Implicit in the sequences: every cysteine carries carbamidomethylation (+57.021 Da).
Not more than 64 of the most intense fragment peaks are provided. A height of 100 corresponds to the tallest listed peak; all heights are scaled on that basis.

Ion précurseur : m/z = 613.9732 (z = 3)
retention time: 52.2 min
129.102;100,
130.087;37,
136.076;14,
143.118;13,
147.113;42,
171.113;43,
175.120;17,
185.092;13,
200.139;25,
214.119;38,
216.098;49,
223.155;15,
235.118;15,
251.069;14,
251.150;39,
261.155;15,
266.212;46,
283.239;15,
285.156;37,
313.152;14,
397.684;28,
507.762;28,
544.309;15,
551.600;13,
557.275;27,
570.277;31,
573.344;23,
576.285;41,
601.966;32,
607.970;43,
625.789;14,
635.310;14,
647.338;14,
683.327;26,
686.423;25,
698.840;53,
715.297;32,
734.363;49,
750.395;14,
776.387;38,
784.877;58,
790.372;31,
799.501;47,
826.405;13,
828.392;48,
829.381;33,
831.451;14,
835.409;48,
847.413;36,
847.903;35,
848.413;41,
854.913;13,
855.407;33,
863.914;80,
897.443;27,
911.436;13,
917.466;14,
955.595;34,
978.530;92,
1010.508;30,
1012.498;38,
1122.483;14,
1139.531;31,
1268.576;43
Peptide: LGTTAKEEMERFWNK (prob. 99%)
Modifications: none
Precursor mass error: -0.4 ppm
Share of listed intensity explained: 43%
Bonds covered: 10 of 14
Protein match: Succinate dehydrogenase cytochrome b560 subunit, mitochondrial (SDHC, Q99643)
Organism: Homo sapiens
Precursor neutral mass: 1838.898 Da
Peak assignments:
y(1)+ +K 147.113
y(2)+ +N 261.155
y(5)+ +RFW 750.395
y(8)+ +EME 1139.531
y(8)++ 570.277
y(9)+ +E 1268.576
y(10)++ +K 698.840
y(11)++ +A 734.363
y(12)++ +T 784.877
y(13)++ +T 835.409
y(13)+++ 557.275
y(14)++ +G 863.914
b(2)+ +LG 171.113
b(13)++ 790.372
b(14)++ +N 847.413
y(1)-H2O+ 129.102
y(1)-NH3+ 130.087
y(8)-NH3+ 1122.483
y(9)-H2O++ 625.789
y(13)-H2O++ 826.405
y(14)-H2O++ 854.913
y(14)-NH3++ 855.407
a(2)+ 143.118
parent-H2O+++ 607.970

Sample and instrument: Organism: Homo sapiens. Sample details: strain: U2OS; treatment: untreated; time: 0 h; extract: His10-SUMO-2 conjugate purification (denaturing). The spectra were recorded with HCD fragmentation.